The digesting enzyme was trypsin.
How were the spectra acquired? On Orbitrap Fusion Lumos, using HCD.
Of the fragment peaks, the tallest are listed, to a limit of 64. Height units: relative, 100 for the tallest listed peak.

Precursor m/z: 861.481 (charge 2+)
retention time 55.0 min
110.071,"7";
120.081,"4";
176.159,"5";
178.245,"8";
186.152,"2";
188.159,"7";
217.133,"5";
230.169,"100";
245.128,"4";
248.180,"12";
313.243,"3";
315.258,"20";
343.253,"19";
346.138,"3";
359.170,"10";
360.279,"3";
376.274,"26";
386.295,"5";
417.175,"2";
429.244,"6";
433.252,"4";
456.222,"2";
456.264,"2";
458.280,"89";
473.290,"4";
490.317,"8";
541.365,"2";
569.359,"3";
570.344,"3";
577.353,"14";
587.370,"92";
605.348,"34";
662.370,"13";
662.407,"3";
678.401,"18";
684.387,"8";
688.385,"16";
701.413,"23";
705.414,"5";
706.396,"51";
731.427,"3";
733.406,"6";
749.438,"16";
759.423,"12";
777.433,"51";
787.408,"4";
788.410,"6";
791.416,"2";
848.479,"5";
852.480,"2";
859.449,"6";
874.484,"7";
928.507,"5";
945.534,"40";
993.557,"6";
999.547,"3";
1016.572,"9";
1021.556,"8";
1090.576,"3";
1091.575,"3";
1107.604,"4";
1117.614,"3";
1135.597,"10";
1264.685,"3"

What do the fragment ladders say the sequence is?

Precursor: m/z 861.481; charge: 2+; neutral mass: 1720.947 Da.

Starting from water plus a proton (19.018), the y series reads from the C-terminus:
y1 376.274: +357.256 = K(+229.16)
y2 490.317: +114.043 = N
y3 587.370: +97.053 = P
y4 701.413: +114.043 = N
y5 848.479: +147.066 = F
y6 945.534: +97.055 = P
y7 1016.572: +71.038 = A
y8 1117.614: +101.042 = T
y9 1264.685: +147.071 = F
Last y -> MH+ (whole peptide): 457.27 = maybe D + L/I, or E + V, or M + P, after taking off the terminal +229.16; order not shown

b ladder from the N-terminus, baseline proton = 1.007:
b1 343.253: +342.246 = L/I with the terminal +229.16
b2 458.280: +115.027 = a mass that would fit D
b3 605.348: +147.068 = F
b4 706.396: +101.048 = T
b5 777.433: +71.037 = A
b6 874.484: +97.051 = P
b7 1021.556: +147.072 = F
b8 1135.597: +114.041 = N
From the last b ion to the whole peptide (MH+ - H2O): 568.35 = unidentified residues

Partial sequence: [TMT6plex]-L[gap 115.027]FTAPFNPNK[TMT6plex]. Each L may be isoleucine.

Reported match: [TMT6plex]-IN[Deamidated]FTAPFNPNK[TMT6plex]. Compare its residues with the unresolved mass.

- N[Deamidated]: calculated 115.027, observed 115.027
Calculated mass 1720.955 Da; observed 1720.947 Da.

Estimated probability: 99%
Assigned peaks:
120.08 → Imm-F
217.13 → PF-28 internal
230.17 → cleaved tag
245.13 → PF internal
315.26 → a1
343.25 → b1
359.17 → PFN internal
376.27 → y1
456.22 → PFNP internal
458.28 → b2
490.32 → y2
569.36 → y3-18
570.34 → y3-17
577.35 → a3
587.37 → y3
605.35 → b3
678.40 → a4
684.39 → y4-17
688.39 → b4-18
701.41 → y4
706.40 → b4
749.44 → a5
759.42 → b5-18
777.43 → b5
848.48 → y5
852.48 → precursor-18(2+)
874.48 → b6
928.51 → y6-17
945.53 → y6
993.56 → a7
999.55 → y7-17
1016.57 → y7
1021.56 → b7
1107.60 → a8
1117.61 → y8
1135.60 → b8
1264.69 → y9